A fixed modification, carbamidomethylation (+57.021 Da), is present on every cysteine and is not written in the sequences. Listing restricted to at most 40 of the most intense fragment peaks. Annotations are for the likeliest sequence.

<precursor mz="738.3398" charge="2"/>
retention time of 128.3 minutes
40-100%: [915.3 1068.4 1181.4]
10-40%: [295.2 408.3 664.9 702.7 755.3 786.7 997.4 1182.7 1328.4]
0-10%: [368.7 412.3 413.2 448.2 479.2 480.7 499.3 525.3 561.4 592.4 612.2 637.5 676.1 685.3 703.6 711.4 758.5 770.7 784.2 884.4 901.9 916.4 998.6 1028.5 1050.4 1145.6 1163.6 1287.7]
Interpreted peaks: y2 = 295.2; y3 = 408.3; y4 = 479.2; y5 = 592.4; y6 = 755.3; y7 = 915.3; y8 = 1028.5; y11 = 1287.7; b5 = 448.2; b6 = 561.4; b8 = 884.4; b9 = 997.4; b10 = 1068.4; b11 = 1181.4; b12 = 1328.4; y10-18 = 1182.7; b10-18 = 1050.4; b11-18 = 1163.6; y7+i = 916.4
Match: STSGDICYLALFE
Match confidence: firm
Modified residues: only the fixed ones
Precursor mass error: +0.0 ppm
Protein: Aspartic proteinase sxa1 (sxa1, P32834)
Protein positions: 392-404
Organism: Schizosaccharomyces pombe
Precursor neutral mass: 1474.665 Da

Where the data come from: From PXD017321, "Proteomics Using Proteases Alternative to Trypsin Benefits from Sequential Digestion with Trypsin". The sample under study is from Schizosaccharomyces pombe OY26. Sample details: strain: oy26; material: whole cell lysate; extract: in-gel digest with GluC. Digest: Glu-C. MS2 spectra: CID, acquired on LTQ Orbitrap Elite. Fragments were measured at unit resolution, so match them within 0.5 m/z.